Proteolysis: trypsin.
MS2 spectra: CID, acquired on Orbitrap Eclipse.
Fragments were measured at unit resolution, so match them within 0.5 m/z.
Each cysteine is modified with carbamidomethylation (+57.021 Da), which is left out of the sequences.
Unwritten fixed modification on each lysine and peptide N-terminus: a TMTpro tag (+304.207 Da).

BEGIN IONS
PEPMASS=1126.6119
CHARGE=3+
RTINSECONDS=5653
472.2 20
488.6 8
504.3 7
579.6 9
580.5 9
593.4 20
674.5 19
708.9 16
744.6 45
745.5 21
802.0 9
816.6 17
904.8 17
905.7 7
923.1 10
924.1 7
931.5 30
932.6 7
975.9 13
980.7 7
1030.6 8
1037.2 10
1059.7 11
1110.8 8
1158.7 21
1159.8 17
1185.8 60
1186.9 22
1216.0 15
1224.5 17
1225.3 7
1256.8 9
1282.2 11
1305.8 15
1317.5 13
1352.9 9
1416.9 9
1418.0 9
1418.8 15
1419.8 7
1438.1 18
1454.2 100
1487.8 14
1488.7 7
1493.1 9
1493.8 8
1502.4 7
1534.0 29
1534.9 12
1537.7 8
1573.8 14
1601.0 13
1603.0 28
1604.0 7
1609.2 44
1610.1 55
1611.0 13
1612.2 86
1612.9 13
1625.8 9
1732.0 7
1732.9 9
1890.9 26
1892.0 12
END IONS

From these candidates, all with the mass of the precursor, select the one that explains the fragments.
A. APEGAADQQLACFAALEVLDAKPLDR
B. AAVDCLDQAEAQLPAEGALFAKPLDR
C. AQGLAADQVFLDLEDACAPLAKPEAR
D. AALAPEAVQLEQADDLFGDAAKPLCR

Select C (AQGLAADQVFLDLEDACAPLAKPEAR). How many b and y ions match? 3 for A, 3 for B, 36 for C and 2 for D.

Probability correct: 0.90
What each peak is:
  472.2 y4+
  488.6 y6++
  504.3 b2+
  593.4 y8++
  674.5 b4+
  708.9 y10++
  744.6 y11++
  802.0 y12++
  816.6 b6+
  904.8 y5+
  905.7 y5+ isotope
  923.1 y14++
  931.5 b7+
  932.6 b7+ isotope
  975.9 y6+
  980.7 y15++
  1037.2 y16++
  1059.7 b8+
  1110.8 y17++
  1158.7 b9+
  1159.8 b9+ isotope
  1185.8 y8+
  1186.9 y8+ isotope
  1224.5 y19++
  1256.8 y9+
  1282.2 y20++
  1305.8 b10+
  1317.5 y21++
  1352.9 y22++
  1416.9 y10+
  1418.0 y10+ isotope
  1418.8 b11+
  1419.8 b11+ isotope
  1438.1 y24++
  1454.2 b22++
  1487.8 y11+
  1488.7 y11+ isotope
  1534.0 b12+
  1534.9 b12+ isotope
  1603.0 y12+
  1604.0 y12+ isotope
  1732.0 y13+
  1890.9 b15+
  1892.0 b15+ isotope